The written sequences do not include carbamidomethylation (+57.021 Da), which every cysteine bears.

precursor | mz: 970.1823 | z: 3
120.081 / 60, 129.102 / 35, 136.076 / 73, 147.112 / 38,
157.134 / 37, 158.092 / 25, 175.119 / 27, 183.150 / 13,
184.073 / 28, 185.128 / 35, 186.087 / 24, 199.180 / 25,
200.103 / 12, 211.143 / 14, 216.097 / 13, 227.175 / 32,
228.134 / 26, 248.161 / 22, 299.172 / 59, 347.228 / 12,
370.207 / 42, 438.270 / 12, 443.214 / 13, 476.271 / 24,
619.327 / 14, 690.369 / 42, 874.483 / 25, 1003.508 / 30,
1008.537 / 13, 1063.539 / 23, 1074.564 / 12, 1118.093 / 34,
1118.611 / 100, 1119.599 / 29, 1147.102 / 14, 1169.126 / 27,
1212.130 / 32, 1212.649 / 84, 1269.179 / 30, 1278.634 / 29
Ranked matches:
* LLAQGGTAVGTGINTYIGFAEAIAE[+14.0157]EVTK	uncertain, 40%
Matched peaks: 120.081 imm F; 129.102 y1-18; 136.076 imm Y; 147.112 y1; 199.180 a2; 216.097 int. GGT; 227.175 b2; 228.134 int. AVG; 248.161 y2; 347.228 y3; 370.207 int. LAQG; 443.214 int. AE[+14.0157]EV; 476.271 y4; 619.327 y5; 690.369 y6; 874.483 y8; 1008.537 b12-18; 1074.564 y10

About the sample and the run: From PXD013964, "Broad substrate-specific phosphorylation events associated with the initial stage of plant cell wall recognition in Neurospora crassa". Origin (species): Neurospora crassa. Conditions of this sample: strain: FGSC 2489; genotype: wild type; medium: Vogel's salts, pre-grown on 2% sucrose; treatment: glucomannodextrins; dose: 2 mM; time: 2 minute. The protease used was trypsin. Recorded on Q Exactive.